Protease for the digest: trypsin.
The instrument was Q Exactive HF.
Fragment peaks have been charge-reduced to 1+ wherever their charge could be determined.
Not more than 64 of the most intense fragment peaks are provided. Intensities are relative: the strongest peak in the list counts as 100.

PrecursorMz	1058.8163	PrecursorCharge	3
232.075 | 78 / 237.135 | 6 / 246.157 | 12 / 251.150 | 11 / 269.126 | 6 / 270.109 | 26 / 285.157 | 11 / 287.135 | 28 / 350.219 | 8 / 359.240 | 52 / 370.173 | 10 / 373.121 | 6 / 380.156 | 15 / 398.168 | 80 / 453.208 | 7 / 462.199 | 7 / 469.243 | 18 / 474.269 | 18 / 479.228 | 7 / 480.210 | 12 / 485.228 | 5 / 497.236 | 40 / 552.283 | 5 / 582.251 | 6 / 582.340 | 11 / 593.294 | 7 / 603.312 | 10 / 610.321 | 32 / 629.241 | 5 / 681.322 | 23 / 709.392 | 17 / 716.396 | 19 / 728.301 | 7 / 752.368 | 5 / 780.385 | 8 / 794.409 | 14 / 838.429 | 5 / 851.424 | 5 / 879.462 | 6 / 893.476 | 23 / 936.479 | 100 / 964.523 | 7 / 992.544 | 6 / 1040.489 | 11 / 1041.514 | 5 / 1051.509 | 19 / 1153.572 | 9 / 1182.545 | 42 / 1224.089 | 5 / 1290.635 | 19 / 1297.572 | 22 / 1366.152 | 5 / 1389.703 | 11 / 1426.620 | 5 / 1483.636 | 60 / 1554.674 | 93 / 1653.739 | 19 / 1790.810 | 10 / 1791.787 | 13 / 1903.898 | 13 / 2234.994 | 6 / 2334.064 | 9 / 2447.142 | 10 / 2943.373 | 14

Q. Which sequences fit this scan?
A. AC(cam)PDGQVLVESDLHVAGEDMDGYLEDIAR
Certainty: confident, 99%
Alternative assignments: n/a

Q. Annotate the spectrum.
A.
y2: 246.157
y3: 359.240
y4: 474.269
y5: 603.312
y6: 716.396
y7: 879.462
y8: 936.479
y9: 1051.509
y10: 1182.545
y11: 1297.572
y12: 1426.620
y13: 1483.636
y14: 1554.674
y15: 1653.739
y16: 1790.810
y17: 1903.898
y20: 2234.994
y21: 2334.064
y22: 2447.142
y22^2: 1224.089
y25^2: 1366.152
y27: 2943.373
b2: 232.075
b6: 629.241
b7: 728.301
int(HV): 237.135
int(LH): 251.150
int(PDG): 270.109
int(GQV): 285.157
int(LHV): 350.219
int(C(cam)PD): 373.121
int(PDGQ): 398.168
int(SDLH): 453.208
int(PDGQV): 497.236
int(PDGQVL): 610.321